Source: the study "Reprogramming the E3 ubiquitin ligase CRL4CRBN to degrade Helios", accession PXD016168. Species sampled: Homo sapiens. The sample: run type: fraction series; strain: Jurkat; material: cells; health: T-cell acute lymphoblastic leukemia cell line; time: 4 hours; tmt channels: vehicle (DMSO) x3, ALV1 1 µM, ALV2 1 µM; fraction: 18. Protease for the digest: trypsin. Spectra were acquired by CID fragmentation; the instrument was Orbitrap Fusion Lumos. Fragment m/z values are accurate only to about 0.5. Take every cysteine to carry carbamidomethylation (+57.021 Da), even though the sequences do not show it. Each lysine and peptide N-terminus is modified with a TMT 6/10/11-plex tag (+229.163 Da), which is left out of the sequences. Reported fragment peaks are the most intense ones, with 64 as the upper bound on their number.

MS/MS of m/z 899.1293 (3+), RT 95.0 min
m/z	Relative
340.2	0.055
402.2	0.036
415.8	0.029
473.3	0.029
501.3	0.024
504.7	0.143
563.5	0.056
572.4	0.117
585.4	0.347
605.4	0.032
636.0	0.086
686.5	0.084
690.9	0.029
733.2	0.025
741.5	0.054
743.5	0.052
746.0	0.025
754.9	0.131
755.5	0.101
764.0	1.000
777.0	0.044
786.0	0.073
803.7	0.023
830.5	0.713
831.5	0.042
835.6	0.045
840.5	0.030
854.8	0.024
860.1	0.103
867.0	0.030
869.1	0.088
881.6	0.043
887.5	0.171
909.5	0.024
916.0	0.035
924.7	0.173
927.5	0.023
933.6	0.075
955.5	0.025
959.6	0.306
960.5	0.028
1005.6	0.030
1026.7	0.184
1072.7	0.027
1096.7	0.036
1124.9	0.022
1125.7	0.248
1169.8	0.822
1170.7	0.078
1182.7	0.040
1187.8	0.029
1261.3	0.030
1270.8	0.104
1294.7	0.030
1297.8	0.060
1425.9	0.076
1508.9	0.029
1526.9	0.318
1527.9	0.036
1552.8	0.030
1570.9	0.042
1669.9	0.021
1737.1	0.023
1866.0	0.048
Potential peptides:
#1 DGAVNGPSVVGDQTPIEPQTSIER: near certain
Mods: only the fixed ones | Precursor mass error: -0.1 ppm | Intensity explained: 87% | Bonds covered: 19 of 23 | Protein match: Nuclear autoantigenic sperm protein (NASP, P49321) | Location: 377-400 | Order taken from the database: D1-G2, P18-Q19, S21-E23
Peaks accounted for: 605.4 -> y5, 830.5 -> y7 +PQ, 415.8 -> y7++, 959.6 -> y8 +E, 1072.7 -> y9 +I, 1169.8 -> y10 +P, 585.4 -> y10++, 1270.8 -> y11 +T, 636.0 -> y11++, 1570.9 -> y14 +GDQ, 786.0 -> y14++, 1669.9 -> y15 +V, 835.6 -> y15++, 1005.6 -> y19++, 402.2 -> b2 +DG, 473.3 -> b3 +A, 572.4 -> b4 +V, 686.5 -> b5 +N, 743.5 -> b6 +G, 840.5 -> b7 +P, 927.5 -> b8 +S, 1026.7 -> b9 +V, 1125.7 -> b10 +V, 1182.7 -> b11 +G, 1297.8 -> b12 +D, 1425.9 -> b13 +Q, 1526.9 -> b14 +T, 764.0 -> b14++, 1737.1 -> b16 +PI, 869.1 -> b16++, 1866.0 -> b17 +E, 933.6 -> b17++, 1096.7 -> b20++ +PQT, 1261.3 -> b23++ +SIE, 777.0 -> y14-H2O++, 909.5 -> b8-H2O, 1508.9 -> b14-H2O, 754.9 -> b14-H2O++, 803.7 -> b15-H2O++, 860.1 -> b16-H2O++, 924.7 -> b17-H2O++, 1187.8 -> b22-H2O++, 831.5 -> y7 isotope, 960.5 -> y8 isotope, 1170.7 -> y10 isotope, 1527.9 -> b14 isotope